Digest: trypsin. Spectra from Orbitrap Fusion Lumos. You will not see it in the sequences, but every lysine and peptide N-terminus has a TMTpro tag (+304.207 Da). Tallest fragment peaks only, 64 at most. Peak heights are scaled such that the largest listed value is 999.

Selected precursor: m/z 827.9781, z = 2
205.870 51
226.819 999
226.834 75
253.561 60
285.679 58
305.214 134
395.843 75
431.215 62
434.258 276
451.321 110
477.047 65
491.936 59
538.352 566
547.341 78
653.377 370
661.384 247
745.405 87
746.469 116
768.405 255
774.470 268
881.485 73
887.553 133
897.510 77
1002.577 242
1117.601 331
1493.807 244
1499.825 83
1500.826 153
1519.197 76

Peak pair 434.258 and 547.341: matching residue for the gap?
Gap of 113.083 observed, consistent with residue mass 113.084 for leucine or isoleucine (L/I).

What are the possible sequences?
* ELNLIDN[Deamidated]SK 99%

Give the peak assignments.
538.352 (y2) | 653.377 (y3) | 1117.601 (b7) | 434.258 (b1) | 774.470 (b4) | 768.405 (y4) | 661.384 (b3) | 1002.577 (b6) | 305.214 (whole tag) | 887.553 (b5) | 746.469 (a4) | 451.321 (y1) | 547.341 (b2) | 881.485 (y5)

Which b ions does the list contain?
b1, b2, b3, b4, b5, b6 and b7.

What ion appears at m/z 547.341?
Ion: b2. m/z: 547.341. Corresponds to the first 2 residues (EL), charge 1+.

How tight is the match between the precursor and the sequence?
Compared with the calculated m/z (827.9790), the error amounts to -1.1 ppm.

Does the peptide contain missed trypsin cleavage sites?
No missed cleavages.